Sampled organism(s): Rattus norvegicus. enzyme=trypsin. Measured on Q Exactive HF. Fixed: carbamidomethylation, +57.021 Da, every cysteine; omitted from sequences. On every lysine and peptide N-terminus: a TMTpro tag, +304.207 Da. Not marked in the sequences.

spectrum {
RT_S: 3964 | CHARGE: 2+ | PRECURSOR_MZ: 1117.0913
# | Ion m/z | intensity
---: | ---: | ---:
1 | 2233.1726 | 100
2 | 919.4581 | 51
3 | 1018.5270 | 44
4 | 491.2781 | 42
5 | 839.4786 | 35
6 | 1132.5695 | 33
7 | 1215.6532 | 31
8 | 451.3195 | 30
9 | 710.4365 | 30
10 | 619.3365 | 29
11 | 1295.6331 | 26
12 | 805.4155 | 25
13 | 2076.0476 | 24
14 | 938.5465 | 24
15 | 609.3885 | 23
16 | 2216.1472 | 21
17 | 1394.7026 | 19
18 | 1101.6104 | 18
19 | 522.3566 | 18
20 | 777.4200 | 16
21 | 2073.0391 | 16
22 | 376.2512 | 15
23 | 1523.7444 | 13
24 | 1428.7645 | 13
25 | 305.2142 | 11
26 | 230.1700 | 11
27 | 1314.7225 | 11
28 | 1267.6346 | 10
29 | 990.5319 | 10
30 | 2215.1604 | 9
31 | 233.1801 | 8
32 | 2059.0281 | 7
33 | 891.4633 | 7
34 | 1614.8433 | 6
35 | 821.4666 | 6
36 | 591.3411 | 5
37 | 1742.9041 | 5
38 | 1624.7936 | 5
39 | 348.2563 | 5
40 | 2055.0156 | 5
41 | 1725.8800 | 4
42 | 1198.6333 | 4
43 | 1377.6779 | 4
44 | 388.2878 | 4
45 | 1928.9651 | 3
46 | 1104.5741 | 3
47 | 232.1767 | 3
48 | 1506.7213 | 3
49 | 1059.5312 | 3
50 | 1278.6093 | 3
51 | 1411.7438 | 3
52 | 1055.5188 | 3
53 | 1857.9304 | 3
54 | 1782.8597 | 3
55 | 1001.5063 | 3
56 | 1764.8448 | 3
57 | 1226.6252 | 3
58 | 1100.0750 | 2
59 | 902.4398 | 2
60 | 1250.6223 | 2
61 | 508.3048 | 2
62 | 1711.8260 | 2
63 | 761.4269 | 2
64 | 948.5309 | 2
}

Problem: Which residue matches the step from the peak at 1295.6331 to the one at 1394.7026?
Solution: The spacing of 99.0695 matches valine (V), whose residue mass is 99.0684.

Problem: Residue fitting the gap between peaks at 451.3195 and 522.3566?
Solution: Subtraction gives 71.0371, which matches the residue mass of alanine (A) (71.0371).

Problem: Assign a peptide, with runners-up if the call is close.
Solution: ADQWNVNYVETSAK [confident]

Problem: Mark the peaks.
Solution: y1 (451.3195), y2 (522.3566), y3 (609.3885), y4 (710.4365), y5 (839.4786), y6 (938.5465), y7 (1101.6104), y8 (1215.6532), y9 (1314.7225), y10 (1428.7645), y11 (1614.8433), y12 (1742.9041), y13 (1857.9304), b1 (376.2512), b2 (491.2781), b3 (619.3365), b4 (805.4155), b5 (919.4581), b6 (1018.5270), b7 (1132.5695), b8 (1295.6331), b9 (1394.7026), b10 (1523.7444), b11 (1624.7936), b12 (1711.8260), b13 (1782.8597), y5-H2O (821.4666), y8-NH3 (1198.6333), y10-NH3 (1411.7438), y12-NH3 (1725.8800), b5-NH3 (902.4398), b6-NH3 (1001.5063), b8-NH3 (1278.6093), b9-NH3 (1377.6779), b10-NH3 (1506.7213), b13-H2O (1764.8448), a1 (348.2563), a3 (591.3411), a4 (777.4200), a5 (891.4633), a6 (990.5319), a7 (1104.5741), a8 (1267.6346), parent (2233.1726), intact tag (305.2142)

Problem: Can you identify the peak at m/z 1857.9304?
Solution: Peak at m/z 1857.9304, assigned y13: the last 13 residues (DQWNVNYVETSAK), charge 1+.